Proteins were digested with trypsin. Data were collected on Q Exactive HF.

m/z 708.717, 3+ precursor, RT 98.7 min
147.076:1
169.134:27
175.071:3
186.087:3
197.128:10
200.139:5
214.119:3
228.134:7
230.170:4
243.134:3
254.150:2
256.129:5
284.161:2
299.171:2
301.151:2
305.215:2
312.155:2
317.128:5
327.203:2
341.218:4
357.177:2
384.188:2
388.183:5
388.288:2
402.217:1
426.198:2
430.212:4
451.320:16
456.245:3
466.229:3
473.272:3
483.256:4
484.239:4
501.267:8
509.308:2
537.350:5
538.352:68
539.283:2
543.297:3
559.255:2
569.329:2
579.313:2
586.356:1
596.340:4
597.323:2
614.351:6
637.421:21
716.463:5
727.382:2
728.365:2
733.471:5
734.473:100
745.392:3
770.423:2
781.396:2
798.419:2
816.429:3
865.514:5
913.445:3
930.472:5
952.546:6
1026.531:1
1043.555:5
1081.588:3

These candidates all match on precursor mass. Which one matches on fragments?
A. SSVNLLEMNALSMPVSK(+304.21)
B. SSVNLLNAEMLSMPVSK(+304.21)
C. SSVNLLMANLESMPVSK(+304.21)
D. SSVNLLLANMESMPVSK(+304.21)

Best fit: C
Compare the matched b and y ions: 10 for A, 10 for B, 15 for C and 12 for D.

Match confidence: 99%
Assigned peaks:
734.473  y4
538.352  y2
169.134  int PV-CO
637.421  y3
451.320  y1
197.128  int PV
501.267  b5
228.134  int NL
952.546  y6
614.351  b6
1043.555  b10
865.514  y5
388.183  b4
256.129  b3-H2O
200.139  int NL-CO
317.128  int MAN
716.463  y4-H2O
930.472  b9
341.218  int NLL
484.239  b5-NH3
596.340  b6-H2O
483.256  b5-H2O
430.212  int LMAN
745.392  b7
214.119  int VN
913.445  b9-NH3
243.134  int LE
186.087  int AN
816.429  b8
1081.588  y7
175.071  b2
473.272  a5
597.323  b6-NH3
305.215  tag ion
299.171  int ANL
727.382  b7-H2O
284.161  int PVS
798.419  b8-H2O
327.203  int VNL
728.365  b7-NH3
357.177  int NLE
301.151  int SVN
586.356  a6
1026.531  b10-NH3
147.076  a2